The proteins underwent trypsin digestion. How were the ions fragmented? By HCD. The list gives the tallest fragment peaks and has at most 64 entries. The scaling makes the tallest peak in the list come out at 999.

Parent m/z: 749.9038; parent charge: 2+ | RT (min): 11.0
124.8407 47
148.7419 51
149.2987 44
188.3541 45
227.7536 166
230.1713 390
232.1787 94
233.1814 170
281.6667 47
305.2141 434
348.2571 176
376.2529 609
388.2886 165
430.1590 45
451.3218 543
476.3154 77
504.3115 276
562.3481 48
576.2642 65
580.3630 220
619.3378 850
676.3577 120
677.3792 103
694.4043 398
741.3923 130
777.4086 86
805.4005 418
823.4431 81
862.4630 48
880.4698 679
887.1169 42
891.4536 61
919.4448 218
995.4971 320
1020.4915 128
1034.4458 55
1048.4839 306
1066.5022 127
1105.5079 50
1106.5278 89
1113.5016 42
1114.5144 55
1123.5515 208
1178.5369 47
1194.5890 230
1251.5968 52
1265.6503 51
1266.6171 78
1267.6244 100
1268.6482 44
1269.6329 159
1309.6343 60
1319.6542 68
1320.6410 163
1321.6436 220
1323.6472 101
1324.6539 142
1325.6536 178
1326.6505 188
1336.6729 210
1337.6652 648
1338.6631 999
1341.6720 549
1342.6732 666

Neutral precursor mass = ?
In daltons, 1497.793, from (m/z − 1.00728) × 2.

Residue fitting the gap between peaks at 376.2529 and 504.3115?
Peak-to-peak difference 128.0586; matches glutamine (Q), residue mass 128.0586.

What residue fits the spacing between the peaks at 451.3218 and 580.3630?
Peak-to-peak difference 129.0412; matches glutamate (E), residue mass 129.0426.

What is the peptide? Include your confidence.
[+304.2071]-AQDGENEK[+304.2071]
Estimated probability: 99%

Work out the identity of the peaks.
305.2141 is cleaved tag | 348.2571 is a1 | 376.2529 is b1 | 430.1590 is internal QDGE | 451.3218 is y1 | 476.3154 is a2 | 504.3115 is b2 | 562.3481 is y2-H2O | 580.3630 is y2 | 619.3378 is b3 | 676.3577 is b4 | 677.3792 is y3-NH3 | 694.4043 is y3 | 741.3923 is parent-NH3^2 | 777.4086 is a5 | 805.4005 is b5 | 823.4431 is y4 | 862.4630 is y5-H2O | 880.4698 is y5 | 891.4536 is a6 | 919.4448 is b6 | 995.4971 is y6 | 1020.4915 is a7 | 1048.4839 is b7 | 1106.5278 is y7-NH3 | 1123.5515 is y7